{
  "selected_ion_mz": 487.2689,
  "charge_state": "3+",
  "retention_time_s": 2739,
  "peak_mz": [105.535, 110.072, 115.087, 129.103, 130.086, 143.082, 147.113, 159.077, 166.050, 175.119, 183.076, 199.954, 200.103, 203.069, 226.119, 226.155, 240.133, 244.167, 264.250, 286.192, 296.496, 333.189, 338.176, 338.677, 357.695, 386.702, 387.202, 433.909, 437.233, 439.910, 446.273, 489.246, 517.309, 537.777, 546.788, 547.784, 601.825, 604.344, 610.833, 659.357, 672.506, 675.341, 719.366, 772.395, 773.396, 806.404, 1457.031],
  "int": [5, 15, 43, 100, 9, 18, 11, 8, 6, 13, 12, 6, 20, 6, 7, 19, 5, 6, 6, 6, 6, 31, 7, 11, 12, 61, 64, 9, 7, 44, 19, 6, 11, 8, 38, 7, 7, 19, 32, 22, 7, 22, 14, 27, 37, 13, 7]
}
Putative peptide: AAPKGTKSDSALSAR
Match confidence: 99%
Calculated monoisotopic mass: 1458.7791 Da; Error: +4.0 ppm; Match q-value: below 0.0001; Protein's organism: Mus musculus; Precursor neutral mass: 1458.785 Da; Stretches of unproven order: G5-K7, S13-A14
Fragment matches: 115.087 = a2; 143.082 = b2; 175.119 = y1; 240.133 = b3; 333.189 = y3; 439.910 = y13 3+; 446.273 = y4; 517.309 = y5; 537.777 = y11-H2O 2+; 546.788 = y11 2+; 601.825 = y12-H2O 2+; 604.344 = y6; 610.833 = y12 2+; 659.357 = y13 2+; 719.366 = y7; 806.404 = y8

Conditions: organism=Mus musculus. The protein sample was treated with trypsin for digestion. Data were collected with HCD fragmentation on Q Exactive Plus.